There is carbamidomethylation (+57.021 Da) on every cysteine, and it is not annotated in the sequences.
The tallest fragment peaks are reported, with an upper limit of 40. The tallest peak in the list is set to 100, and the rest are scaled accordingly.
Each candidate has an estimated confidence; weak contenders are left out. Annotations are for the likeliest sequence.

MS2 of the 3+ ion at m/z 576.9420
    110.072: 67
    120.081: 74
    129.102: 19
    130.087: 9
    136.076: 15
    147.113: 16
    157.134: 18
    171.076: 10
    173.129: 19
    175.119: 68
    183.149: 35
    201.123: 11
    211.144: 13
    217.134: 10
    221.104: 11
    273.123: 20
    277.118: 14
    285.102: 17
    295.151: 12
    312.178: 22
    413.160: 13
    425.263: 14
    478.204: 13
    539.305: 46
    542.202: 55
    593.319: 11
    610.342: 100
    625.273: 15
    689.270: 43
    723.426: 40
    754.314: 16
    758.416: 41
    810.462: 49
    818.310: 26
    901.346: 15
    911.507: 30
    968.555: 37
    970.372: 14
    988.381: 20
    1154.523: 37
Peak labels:
175.119	y1 +R
312.178	y2 +H
425.263	y3 +I
539.305	y4 +N
610.342	y5 +A
723.426	y6 +L
810.462	y7 +S
911.507	y8 +T
285.102	b2 +HM[Oxidation]
413.160	b4 +GA
542.202	b5 +E
689.270	b6 +F
818.310	b7 +E
295.151	y2-NH3
593.319	y5-NH3
221.104	b2-CH4SO
478.204	b5-CH4SO
625.273	b6-CH4SO
754.314	b7-CH4SO
901.346	b8-H2O
988.381	b9-H2O
173.129	int SL-CO
201.123	int SL
277.118	int EF
110.072	immonium H
120.081	immonium F
Suggested sequence: HM[Oxidation]GAEFETSLANIHR
How sure: almost certain
Modified residues: oxidation on M2 | Precursor error: -0.5 ppm | Share of listed intensity explained: 74% | Bonds covered: 12 of 14 | Observed mass: 1727.804 Da | Order not fixed by the main ion series: H1-M2, G3-A4

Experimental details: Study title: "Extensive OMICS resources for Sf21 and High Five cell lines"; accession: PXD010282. Species listed for the study: Spodoptera frugiperda and Trichoplusia ni. Conditions of this sample: strain: Sf21; material: cells; extract: tryptic peptides, high pH reversed-phase prefractionated; method: MaxQuant Andromeda peak list, HCD FTMS. Cleavage enzyme: trypsin. Multiply charged fragments may be listed at their singly charged m/z, since the data were charge-deconvoluted.